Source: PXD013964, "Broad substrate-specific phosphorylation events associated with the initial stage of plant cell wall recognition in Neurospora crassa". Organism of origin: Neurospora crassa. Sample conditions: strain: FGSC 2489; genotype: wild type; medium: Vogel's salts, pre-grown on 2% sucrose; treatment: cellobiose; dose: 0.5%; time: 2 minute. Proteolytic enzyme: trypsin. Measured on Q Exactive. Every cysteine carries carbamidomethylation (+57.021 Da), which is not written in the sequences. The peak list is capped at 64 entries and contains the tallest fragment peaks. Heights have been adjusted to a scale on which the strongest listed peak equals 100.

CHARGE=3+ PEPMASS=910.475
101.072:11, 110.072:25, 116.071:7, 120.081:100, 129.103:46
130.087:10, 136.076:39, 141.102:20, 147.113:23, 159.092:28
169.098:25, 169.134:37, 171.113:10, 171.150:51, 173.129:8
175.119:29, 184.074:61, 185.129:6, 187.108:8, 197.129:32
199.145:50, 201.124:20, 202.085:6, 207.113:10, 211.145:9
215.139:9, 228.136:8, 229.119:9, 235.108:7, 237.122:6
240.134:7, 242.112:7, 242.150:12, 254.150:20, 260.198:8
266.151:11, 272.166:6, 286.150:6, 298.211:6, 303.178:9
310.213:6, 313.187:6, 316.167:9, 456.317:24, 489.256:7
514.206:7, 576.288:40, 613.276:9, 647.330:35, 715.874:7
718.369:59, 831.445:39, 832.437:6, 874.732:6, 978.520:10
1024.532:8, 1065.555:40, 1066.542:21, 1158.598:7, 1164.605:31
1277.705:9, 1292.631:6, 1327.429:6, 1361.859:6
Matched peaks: 120.081 [imm(F)], 718.369 [y6], 1065.555 [y9], 576.288 [y4], 136.076 [imm(Y)], 831.445 [y7], 169.134 [internal PV-CO], 647.330 [y5], 197.129 [internal PV], 1164.605 [y10], 175.119 [y1], 159.092 [imm(W)], 169.098 [internal VS-H2O], 201.124 [internal SI], 101.072 [imm(Q)], 978.520 [y8], 207.113 [internal SF-CO], 303.178 [y2], 1277.705 [y11], 187.108 [internal VS], 173.129 [internal SI-CO], 235.108 [internal SF], 489.256 [y3], 1158.598 [b12-H2O], 242.112 [b3], 185.129 [internal IA], 286.150 [y2-NH3]
Peptide: GSPVSIATVNSYEFIVSFLAASWQR
Match confidence: 0.90
Other contenders: none in contention
Molecular formula: C126H189N31O37
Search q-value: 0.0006
Protein: Peroxisomal-coenzyme A synthetase (NCU08935, Q7S7F6)
Species: Neurospora crassa
Precursor neutral mass: 2728.403 Da
Residues whose order the peaks leave open: G1-P3, V4-F14